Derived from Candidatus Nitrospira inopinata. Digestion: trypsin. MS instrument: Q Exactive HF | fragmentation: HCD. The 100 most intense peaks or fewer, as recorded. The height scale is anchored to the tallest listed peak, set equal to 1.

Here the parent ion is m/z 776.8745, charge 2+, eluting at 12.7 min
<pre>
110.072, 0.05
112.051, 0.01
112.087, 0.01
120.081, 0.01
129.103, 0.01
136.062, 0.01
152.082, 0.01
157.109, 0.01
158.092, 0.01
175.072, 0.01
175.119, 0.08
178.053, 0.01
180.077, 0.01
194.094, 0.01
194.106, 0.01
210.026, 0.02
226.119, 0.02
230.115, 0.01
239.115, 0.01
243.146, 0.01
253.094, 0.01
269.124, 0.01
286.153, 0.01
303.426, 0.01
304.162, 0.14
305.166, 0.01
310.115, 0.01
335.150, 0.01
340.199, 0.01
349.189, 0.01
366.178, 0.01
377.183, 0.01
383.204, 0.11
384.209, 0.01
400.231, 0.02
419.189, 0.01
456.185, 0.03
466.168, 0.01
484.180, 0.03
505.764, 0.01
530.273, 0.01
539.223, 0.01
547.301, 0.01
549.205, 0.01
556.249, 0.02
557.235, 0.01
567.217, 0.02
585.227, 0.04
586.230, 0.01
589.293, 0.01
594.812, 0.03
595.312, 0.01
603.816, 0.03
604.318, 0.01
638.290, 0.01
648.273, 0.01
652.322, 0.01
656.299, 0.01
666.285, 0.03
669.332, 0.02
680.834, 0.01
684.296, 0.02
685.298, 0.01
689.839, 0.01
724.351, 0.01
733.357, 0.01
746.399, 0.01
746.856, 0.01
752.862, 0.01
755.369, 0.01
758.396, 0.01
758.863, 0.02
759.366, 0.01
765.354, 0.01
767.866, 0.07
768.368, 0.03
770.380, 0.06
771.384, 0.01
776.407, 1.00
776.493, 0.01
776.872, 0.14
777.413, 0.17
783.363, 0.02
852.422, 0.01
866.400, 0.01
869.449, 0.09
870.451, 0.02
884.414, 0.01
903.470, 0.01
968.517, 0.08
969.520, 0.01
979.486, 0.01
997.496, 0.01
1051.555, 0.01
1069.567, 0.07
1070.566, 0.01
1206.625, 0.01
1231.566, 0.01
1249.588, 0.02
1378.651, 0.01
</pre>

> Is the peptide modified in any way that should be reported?
No, there is none to report.

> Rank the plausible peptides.
SSGDHTVVTLHDER
Reliability: 0.99

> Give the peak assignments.
imm H = 110.072 | imm R-17 = 112.087 | y1-18 = 157.109 | y1-17 = 158.092 | b2 = 175.072 | y1 = 175.119 | internal HT = 239.115 | internal DH = 253.094 | y2-18 = 286.153 | y2 = 304.162 | y2 iso1 = 305.166 | internal GDH = 310.115 | internal LHD = 366.178 | y3 = 419.189 | a5 = 456.185 | b5-18 = 466.168 | b5 = 484.180 | y4-17 = 539.223 | y4 = 556.249 | a6 = 557.235 | b6-18 = 567.217 | b6 = 585.227 | b6 iso1 = 586.230 | y10-18^2+ = 594.812 | y10-18^2+ iso1 = 595.312 | y10^2+ = 603.816 | y10^2+ iso1 = 604.318 | y11-18^2+ = 652.322 | a7 = 656.299 | b7-18 = 666.285 | y5 = 669.332 | y12-18^2+ = 680.834 | b7 = 684.296 | b7 iso1 = 685.298 | y12^2+ = 689.839 | y13-18^2+ = 724.351 | y13^2+ = 733.357 | a8 = 755.369 | b8-18 = 765.354 | parent-18^2+ = 767.866 | parent-18^2+ iso1 = 768.368 | y6 = 770.380 | y6 iso1 = 771.384 | parent^2+ = 776.872 | b8 = 783.363 | y7-17 = 852.422 | b9-18 = 866.400 | y7 = 869.449 | y7 iso1 = 870.451 | b9 = 884.414 | y8 = 968.517 | y8 iso1 = 969.520 | b10-18 = 979.486 | b10 = 997.496 | y9-18 = 1051.555 | y9 = 1069.567 | y9 iso1 = 1070.566 | y10 = 1206.625 | b12-18 = 1231.566 | b12 = 1249.588

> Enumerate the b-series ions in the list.
b2, b5, b6, b7, b8, b9, b10 and b12.